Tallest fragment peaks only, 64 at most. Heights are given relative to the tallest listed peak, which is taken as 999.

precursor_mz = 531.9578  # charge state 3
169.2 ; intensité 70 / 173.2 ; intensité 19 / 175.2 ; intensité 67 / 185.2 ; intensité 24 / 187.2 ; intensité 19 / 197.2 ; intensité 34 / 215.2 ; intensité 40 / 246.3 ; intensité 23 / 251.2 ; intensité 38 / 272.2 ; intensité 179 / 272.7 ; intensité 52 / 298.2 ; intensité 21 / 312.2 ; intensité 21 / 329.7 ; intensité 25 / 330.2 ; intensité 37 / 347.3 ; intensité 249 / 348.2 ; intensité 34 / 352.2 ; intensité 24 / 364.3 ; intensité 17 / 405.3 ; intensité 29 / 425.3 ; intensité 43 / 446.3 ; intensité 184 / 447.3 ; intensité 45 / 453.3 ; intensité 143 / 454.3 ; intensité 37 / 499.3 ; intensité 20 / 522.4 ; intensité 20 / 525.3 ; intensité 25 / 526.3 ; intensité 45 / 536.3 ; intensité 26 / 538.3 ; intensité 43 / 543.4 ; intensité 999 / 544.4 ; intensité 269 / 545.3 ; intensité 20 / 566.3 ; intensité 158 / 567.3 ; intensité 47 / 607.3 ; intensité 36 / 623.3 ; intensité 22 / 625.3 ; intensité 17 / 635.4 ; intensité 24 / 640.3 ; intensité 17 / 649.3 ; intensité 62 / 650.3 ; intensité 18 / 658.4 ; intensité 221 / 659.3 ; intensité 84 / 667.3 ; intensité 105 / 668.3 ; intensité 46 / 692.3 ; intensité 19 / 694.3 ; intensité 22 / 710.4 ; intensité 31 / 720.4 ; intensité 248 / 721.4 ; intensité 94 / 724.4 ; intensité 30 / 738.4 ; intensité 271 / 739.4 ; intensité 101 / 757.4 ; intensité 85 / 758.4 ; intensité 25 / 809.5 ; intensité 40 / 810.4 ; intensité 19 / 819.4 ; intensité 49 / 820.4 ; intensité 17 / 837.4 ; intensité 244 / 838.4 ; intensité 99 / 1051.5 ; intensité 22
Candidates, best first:
1. SDIHLTAVVDPVTAR [0.99]
Modified residues: none
Chemical formula: C69H116N20O23
Share of listed intensity explained: 84%
Bonds covered: 11 of 14
From protein: Oxidoreductase-like (Tery_4981, Q10V29)
Position in protein: 24-38
Order not shown by the fragments: S1-H4
Peaks accounted for:
y1+: 175.2
b2-H2O+: 185.2
y2+: 246.3
y5++: 272.2
b3-H2O+: 298.2
y6++: 329.7
y3+: 347.3
a4+: 425.3
y4+: 446.3
y4+ 13C: 447.3
b4+: 453.3
b4+ 13C: 454.3
y5-H2O+: 525.3
a5+: 538.3
y5+: 543.4
y5+ 13C: 544.4
b5+: 566.3
b5+ 13C: 567.3
b6-H2O+: 649.3
b6-H2O+ 13C: 650.3
y6+: 658.4
y6+ 13C: 659.3
b6+: 667.3
b6+ 13C: 668.3
b7-H2O+: 720.4
b7-H2O+ 13C: 721.4
b7+: 738.4
b7+ 13C: 739.4
y7+: 757.4
y7+ 13C: 758.4
b8-H2O+: 819.4
b8-H2O+ 13C: 820.4
b8+: 837.4
b8+ 13C: 838.4
b10+: 1051.5

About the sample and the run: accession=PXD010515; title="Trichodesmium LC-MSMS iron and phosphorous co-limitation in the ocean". Sample source (organism): Trichodesmium erythraeum IMS101. Experimental condition: strain: IMS101. Peptides were produced with trypsin as the protease. Which instrument? Orbitrap Fusion. Expect fragment mass errors of up to 0.5 m/z.